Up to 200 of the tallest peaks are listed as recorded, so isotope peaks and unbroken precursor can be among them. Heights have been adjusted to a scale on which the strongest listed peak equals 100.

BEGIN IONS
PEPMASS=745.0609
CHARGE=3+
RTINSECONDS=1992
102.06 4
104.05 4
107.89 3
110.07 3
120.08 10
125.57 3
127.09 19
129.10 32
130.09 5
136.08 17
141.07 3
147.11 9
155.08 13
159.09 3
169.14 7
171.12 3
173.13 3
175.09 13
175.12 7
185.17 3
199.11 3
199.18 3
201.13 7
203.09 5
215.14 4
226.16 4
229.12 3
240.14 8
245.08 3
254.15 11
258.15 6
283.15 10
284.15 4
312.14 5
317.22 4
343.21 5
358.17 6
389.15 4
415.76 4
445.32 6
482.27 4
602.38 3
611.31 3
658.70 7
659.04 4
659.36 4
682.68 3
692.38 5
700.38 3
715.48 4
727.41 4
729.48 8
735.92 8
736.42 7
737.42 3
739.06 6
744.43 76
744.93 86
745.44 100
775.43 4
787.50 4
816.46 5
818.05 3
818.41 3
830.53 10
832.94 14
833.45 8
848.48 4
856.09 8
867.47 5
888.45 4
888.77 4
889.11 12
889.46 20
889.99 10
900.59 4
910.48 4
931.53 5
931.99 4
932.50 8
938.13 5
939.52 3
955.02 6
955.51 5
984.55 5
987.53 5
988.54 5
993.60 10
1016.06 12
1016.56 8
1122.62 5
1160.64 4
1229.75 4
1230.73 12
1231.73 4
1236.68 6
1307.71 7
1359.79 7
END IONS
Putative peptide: AMGPVIDELANEYTGQVKVAK
Assignment confidence: 99%
Alternatives: none close
PTMs: none; Precursor error: +6.6 ppm; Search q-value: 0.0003; Neutral mass: 2232.161 Da
Fragment ions: y1-H2O at 129.10, imm(Y) at 136.08, y15++ at 832.94, a2 at 175.09, y19++ at 1016.06, internal-GPV at 254.15, y8 at 830.53, y9 at 993.60, y1 at 147.11, y7 at 729.48, y19++ isotope at 1016.56, y2-NH3 at 201.13, y12 at 1307.71, y11 at 1236.68, internal-IDE at 358.17, prec-H2O+++ at 739.06, y4 at 445.32, b2 at 203.09, y1-NH3 at 130.09, y10 at 1122.62, y18++ at 987.53, y8++ at 415.76, imm(E) at 102.06, y3 at 317.22, imm(M) at 104.05, y14++ at 775.43

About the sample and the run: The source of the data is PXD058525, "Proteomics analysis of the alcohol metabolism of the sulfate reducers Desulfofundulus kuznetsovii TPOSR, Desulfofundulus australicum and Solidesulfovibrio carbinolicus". Recorded for this sample: material: cells; genotype: wild type; treatment: electron donor: ethanol; dose: 20 mM; medium: sulfate basal medium with cobalt and vitamin B12; time: mid-exponential phase. The proteins had been digested by trypsin. Acquisition details: instrument Orbitrap Exploris 480, fragmentation HCD.